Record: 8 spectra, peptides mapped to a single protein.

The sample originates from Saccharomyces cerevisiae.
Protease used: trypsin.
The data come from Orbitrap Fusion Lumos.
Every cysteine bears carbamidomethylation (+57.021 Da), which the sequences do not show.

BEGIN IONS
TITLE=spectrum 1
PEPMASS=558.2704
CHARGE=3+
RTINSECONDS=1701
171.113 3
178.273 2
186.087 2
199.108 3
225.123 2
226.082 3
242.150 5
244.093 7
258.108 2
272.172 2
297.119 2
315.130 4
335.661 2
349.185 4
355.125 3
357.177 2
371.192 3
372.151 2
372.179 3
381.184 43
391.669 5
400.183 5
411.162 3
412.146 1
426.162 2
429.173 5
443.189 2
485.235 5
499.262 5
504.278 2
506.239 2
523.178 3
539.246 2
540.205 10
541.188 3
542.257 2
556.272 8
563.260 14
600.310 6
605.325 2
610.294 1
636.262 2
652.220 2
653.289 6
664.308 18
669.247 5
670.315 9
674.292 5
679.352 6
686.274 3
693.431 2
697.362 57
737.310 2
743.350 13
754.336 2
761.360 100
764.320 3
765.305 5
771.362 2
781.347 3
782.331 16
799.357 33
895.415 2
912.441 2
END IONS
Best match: IQENANEIPTGSM(ox)PR (0.99)
Identified fragments: 761.36 is y7 | 697.36 is y7-CH4SO | 381.18 is y7++ | 799.36 is b7 | 664.31 is y6 | 782.33 is b7-NH3 | 563.26 is y5 | 743.35 is y7-H2O | 670.32 is b6 | 556.27 is b5 | 244.09 is int EN | 653.29 is b6-NH3 | 600.31 is y6-CH4SO | 485.24 is b4 | 429.17 is int ENAN | 242.15 is b2 | 499.26 is y5-CH4SO | 349.19 is y7-CH4SO++ | 315.13 is int ENA | 171.11 is int PT-CO | 371.19 is b3 | 781.35 is b7-H2O | 226.08 is int EN-H2O | 199.11 is int PT | 372.18 is y7-H2O++ | 895.42 is b8-NH3 | 186.09 is int NA | 443.19 is int QENA | 272.17 is y2 | 771.36 is a7 | 372.15 is int QEN | 297.12 is int ENA-H2O | 258.11 is int QE | 357.18 is int NEI | 912.44 is b8 | 506.24 is y4 | 539.25 is b5-NH3 | 225.12 is b2-NH3

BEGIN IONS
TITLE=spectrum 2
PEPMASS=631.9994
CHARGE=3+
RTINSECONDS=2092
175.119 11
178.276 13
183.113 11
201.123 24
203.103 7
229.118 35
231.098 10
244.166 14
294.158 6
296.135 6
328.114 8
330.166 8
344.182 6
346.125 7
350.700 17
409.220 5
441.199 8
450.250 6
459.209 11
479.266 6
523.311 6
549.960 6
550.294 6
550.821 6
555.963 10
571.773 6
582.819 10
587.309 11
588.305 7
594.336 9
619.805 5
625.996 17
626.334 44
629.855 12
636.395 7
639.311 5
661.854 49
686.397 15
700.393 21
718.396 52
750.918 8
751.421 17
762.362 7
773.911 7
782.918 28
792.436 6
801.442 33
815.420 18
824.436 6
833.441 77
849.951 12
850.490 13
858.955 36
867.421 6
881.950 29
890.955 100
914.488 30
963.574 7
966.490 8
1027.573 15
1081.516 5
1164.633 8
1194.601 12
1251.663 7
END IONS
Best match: IDTELASHIVDLHM(ox)KR (0.99)
Identified fragments: 890.96 is y15++ | 833.44 is y14++ | 718.40 is y12++ | 661.85 is y11++ | 626.33 is y10++ | 858.96 is y15-CH4SO++ | 229.12 is b2 | 801.44 is y14-CH4SO++ | 914.49 is y7 | 881.95 is y15-H2O++ | 782.92 is y13++ | 201.12 is a2 | 700.39 is y5 | 815.42 is y6 | 751.42 is y6-CH4SO | 626.00 is precursor-H2O+++ | 350.70 is y5++ | 686.40 is y12-CH4SO++ | 1027.57 is y8 | 850.49 is y7-CH4SO | 629.86 is y11-CH4SO++ | 1194.60 is b11 | 587.31 is y4 | 459.21 is b4 | 175.12 is y1 | 555.96 is y14+++ | 231.10 is int TE | 582.82 is y9++ | 594.34 is y10-CH4SO++ | 328.11 is int DTE-H2O | 750.92 is y13-CH4SO++ | 441.20 is b4-H2O | 1164.63 is y9 | 330.17 is b3 | 773.91 is y13-H2O++ | 1251.66 is y10 | 346.13 is int DTE | 963.57 is y8-CH4SO | 203.10 is int TE-CO | 636.40 is y5-CH4SO | 550.82 is y9-CH4SO++ | 344.18 is int TEL | 867.42 is b8 | 523.31 is y4-CH4SO | 294.16 is y4++ | 296.14 is int ASH | 824.44 is y14-H2O++ | 450.25 is y3 | 409.22 is int LASH

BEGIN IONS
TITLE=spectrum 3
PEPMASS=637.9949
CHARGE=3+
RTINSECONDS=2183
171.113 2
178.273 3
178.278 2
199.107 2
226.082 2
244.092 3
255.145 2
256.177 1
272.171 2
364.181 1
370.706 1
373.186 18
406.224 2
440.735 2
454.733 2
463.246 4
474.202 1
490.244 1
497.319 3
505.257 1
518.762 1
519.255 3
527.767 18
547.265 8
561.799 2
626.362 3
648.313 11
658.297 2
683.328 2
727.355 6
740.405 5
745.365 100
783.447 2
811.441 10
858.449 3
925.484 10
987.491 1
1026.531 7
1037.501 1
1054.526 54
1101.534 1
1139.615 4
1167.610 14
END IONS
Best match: VRIQENANEIPTGSMPR (0.99)
Identified fragments: 745.37 is y7 | 1054.53 is b9 | 527.77 is b9++ | 373.19 is y7++ | 1167.61 is b10 | 648.31 is y6 | 811.44 is b7 | 925.48 is b8 | 547.27 is y5 | 1026.53 is a9 | 727.36 is y7-H2O | 740.41 is b6 | 1139.62 is a10 | 463.25 is b8++ | 497.32 is b4 | 244.09 is int EN | 626.36 is b5 | 858.45 is y8 | 519.26 is b9-NH3++ | 255.15 is y2-NH3 | 406.22 is b7++ | 783.45 is a7 | 226.08 is int EN-H2O | 454.73 is b8-NH3++ | 199.11 is int PT | 272.17 is y2 | 171.11 is int PT-CO | 1037.50 is b9-NH3 | 987.49 is y9 | 256.18 is b2 | 370.71 is b6++ | 518.76 is b9-H2O++ | 490.24 is y4 | 474.20 is int PTGSM | 364.18 is y7-H2O++ | 1101.53 is y10

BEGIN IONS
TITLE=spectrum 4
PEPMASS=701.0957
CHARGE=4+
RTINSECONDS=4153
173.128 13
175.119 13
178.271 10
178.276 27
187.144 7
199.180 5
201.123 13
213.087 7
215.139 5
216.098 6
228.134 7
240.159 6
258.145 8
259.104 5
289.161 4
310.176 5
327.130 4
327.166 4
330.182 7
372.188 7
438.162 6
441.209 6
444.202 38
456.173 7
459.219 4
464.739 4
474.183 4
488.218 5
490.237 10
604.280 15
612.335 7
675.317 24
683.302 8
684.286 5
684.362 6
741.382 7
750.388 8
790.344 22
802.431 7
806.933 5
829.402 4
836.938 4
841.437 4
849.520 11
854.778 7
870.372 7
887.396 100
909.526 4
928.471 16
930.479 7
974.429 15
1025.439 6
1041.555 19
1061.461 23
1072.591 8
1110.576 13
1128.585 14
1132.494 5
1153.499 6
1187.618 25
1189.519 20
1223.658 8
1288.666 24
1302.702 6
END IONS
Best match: ISFLACHVISIGSNIGASSPDANSNNR (0.99)
Identified fragments: 887.40 is y8 | 444.20 is y8++ | 675.32 is y6 | 1061.46 is y10 | 790.34 is y7 | 1189.52 is y12 | 1041.56 is b9 | 928.47 is b8 | 974.43 is y9 | 604.28 is y5 | 1128.59 is b10 | 173.13 is a2 | 201.12 is b2 | 1110.58 is b10-H2O | 175.12 is y1 | 490.24 is y4 | 750.39 is b14++ | 1223.66 is b11-H2O | 258.15 is int SIG | 372.19 is int IGSN | 330.18 is b3-H2O | 612.34 is b11-H2O++ | 213.09 is int PD | 228.13 is int NI | 870.37 is y8-NH3 | 741.38 is b14-H2O++ | 216.10 is int GAS | 684.36 is b13-H2O++ | 259.10 is int GSN | 1132.49 is y11 | 806.93 is b15++ | 464.74 is b8++ | 829.40 is b7 | 289.16 is y2

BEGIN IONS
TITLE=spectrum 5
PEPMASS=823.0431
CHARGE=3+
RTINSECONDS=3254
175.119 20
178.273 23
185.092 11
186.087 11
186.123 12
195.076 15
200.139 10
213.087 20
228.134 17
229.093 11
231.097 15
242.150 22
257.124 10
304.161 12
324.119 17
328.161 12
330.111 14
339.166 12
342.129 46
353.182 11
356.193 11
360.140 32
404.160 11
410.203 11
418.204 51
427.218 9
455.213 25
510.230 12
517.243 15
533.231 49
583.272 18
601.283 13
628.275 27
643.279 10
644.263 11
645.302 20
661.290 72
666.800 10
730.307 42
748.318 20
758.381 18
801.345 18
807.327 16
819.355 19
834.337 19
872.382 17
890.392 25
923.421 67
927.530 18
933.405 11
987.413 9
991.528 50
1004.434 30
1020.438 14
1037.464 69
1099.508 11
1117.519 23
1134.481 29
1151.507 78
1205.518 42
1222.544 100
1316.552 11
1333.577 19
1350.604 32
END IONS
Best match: ETELQM(ox)AANLQANNVYQDNER (0.99)
Identified fragments: 1222.54 is y10 | 1151.51 is y9 | 661.29 is y5 | 1037.46 is y8 | 923.42 is y7 | 418.20 is y3 | 533.23 is y4 | 342.13 is b3-H2O | 730.31 is b6-H2O | 1205.52 is y10-NH3 | 360.14 is b3 | 1350.60 is y11 | 1004.43 is b9 | 1134.48 is y9-NH3 | 455.21 is b4-H2O | 890.39 is b8 | 1117.52 is b10 | 242.15 is int LQ | 213.09 is b2-H2O | 175.12 is y1 | 748.32 is b6 | 1333.58 is y11-NH3 | 819.36 is b7 | 583.27 is b5-H2O | 801.35 is b7-H2O | 228.13 is int NL | 872.38 is b8-H2O | 807.33 is y6-NH3 | 231.10 is b2 | 1020.44 is y8-NH3 | 601.28 is b5 | 510.23 is y8-H2O++ | 328.16 is int NNV | 304.16 is y2 | 229.09 is int NN | 644.26 is y5-NH3 | 1099.51 is b10-H2O | 186.09 is int AN | 404.16 is int M(ox)AAN | 356.19 is int NLQ | 643.28 is y5-H2O | 200.14 is int NL-CO | 666.80 is y11-H2O++ | 257.12 is int AAN | 987.41 is b9-NH3

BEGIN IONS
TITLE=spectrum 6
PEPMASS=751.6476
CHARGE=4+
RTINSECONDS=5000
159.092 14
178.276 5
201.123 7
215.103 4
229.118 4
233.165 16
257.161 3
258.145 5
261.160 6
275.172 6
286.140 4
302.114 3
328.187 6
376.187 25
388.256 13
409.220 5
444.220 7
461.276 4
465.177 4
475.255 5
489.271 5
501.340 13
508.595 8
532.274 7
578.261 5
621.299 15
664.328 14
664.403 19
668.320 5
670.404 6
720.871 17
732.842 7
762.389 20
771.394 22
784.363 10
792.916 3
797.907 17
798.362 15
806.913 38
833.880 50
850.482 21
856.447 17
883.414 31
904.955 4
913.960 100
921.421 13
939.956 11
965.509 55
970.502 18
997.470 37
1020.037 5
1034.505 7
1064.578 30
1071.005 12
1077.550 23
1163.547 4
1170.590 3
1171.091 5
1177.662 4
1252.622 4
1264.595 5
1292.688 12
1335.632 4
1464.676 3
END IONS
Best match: KIAEVDREGAEELTAVDIVDWYLLQK (0.99)
Identified fragments: 913.96 is b17++ | 965.51 is y7 | 806.91 is b15++ | 1064.58 is y8 | 1077.55 is b20++ | 771.39 is b14++ | 850.48 is y6 | 762.39 is b14-H2O++ | 664.40 is y5 | 970.50 is b18++ | 856.45 is b16++ | 720.87 is b13++ | 797.91 is b15-H2O++ | 664.33 is b12++ | 159.09 is imm W | 501.34 is y4 | 388.26 is y3 | 1292.69 is y10 | 201.12 is int EV-CO | 275.17 is y2 | 328.19 is int VDI | 258.15 is y2-NH3 | 1171.09 is b21++ isotope | 1020.04 is b19++ | 578.26 is int DWYL | 1177.66 is y9 | 215.10 is int VD | 465.18 is int DWY | 904.96 is b17-H2O++ | 286.14 is int AVD | 229.12 is int EV | 257.16 is y2-H2O | 1170.59 is b21++ | 302.11 is int DW
Probably co-isolated: IFDLVAMEATELHYPDYAR (3+), giving 261.16 is b2 | 376.19 is b3 | 409.22 is y3 | 489.27 is b4 | 621.30 is y5 | 784.36 is y6 | 921.42 is y7 | 1034.51 is y8 | 1163.55 is y9 | 1264.60 is y10 | 1335.63 is y11 | 1464.68 is y12

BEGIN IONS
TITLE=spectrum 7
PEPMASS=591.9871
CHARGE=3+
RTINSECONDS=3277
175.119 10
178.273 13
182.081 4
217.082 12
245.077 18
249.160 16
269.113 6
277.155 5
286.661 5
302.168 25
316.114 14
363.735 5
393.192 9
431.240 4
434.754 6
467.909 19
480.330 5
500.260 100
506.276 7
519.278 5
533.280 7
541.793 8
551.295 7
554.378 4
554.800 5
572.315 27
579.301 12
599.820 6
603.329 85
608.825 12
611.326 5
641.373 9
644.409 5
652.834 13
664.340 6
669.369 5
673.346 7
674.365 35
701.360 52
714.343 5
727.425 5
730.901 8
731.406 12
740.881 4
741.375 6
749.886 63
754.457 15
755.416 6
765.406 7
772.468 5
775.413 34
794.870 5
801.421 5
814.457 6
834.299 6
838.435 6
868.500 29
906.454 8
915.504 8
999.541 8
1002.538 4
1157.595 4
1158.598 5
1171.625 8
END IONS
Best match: LSLRGNLNMTAPIMSR (0.99)
Identified fragments: 603.33 is y5 | 674.37 is y6 | 775.41 is y7 | 868.50 is b8 | 302.17 is y5++ | 754.46 is b7 | 175.12 is y1 | 393.19 is y3 | 641.37 is b6 | 906.45 is y8 | 999.54 is b9 | 541.79 is b10-H2O++ | 1171.63 is b11 | 506.28 is y4 | 434.75 is b8++

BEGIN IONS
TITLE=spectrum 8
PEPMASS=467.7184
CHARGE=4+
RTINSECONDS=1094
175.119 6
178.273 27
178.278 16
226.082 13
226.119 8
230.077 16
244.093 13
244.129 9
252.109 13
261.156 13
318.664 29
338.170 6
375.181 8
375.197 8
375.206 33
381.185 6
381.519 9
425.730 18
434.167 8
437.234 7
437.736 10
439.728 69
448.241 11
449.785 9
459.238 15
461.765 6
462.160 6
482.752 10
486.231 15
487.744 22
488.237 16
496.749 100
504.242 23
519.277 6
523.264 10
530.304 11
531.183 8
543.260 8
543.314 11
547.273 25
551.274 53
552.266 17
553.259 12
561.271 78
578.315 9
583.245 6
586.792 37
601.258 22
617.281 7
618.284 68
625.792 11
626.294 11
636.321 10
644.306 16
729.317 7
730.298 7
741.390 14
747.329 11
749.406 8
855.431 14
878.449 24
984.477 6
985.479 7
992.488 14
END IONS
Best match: HNLRDLENEENENNK (0.99)
Identified fragments: 496.75 is b8++ | 561.27 is b9++ | 439.73 is b7++ | 618.28 is y5 | 375.21 is b6++ | 318.66 is b5++ | 878.45 is b7 | 504.24 is y4 | 487.74 is b8-H2O++ | 601.26 is y5-NH3 | 552.27 is b9-H2O++ | 488.24 is b8-NH3++ | 486.23 is y4-H2O | 992.49 is b8 | 261.16 is y2 | 244.09 is int EN | 252.11 is b2 | 226.08 is int EN-H2O | 747.33 is y6 | 626.29 is b10++ isotope | 625.79 is b10++ | 636.32 is b5 | 244.13 is y2-NH3 | 749.41 is b6 | 375.20 is y3 | 617.28 is b10-NH3++ | 729.32 is y6-H2O | 730.30 is y6-NH3

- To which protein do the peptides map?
  DNA replication licensing factor MCM6 (MCM6, P53091).

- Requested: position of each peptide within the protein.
  VRIQENANEIPTGSMPR (359-375), IQENANEIPTGSMPR (361-375), ISFLACHVISIGSNIGASSPDANSNNR (452-478), ETELQMAANLQANNVYQDNER (479-499), LSLRGNLNMTAPIMSR (693-708), IDTELASHIVDLHMKR (723-738), KIAEVDREGAEELTAVDIVDWYLLQK (919-944), HNLRDLENEENENNK (982-996).

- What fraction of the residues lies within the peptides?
  14% of the sequence (138 out of 1017 residues).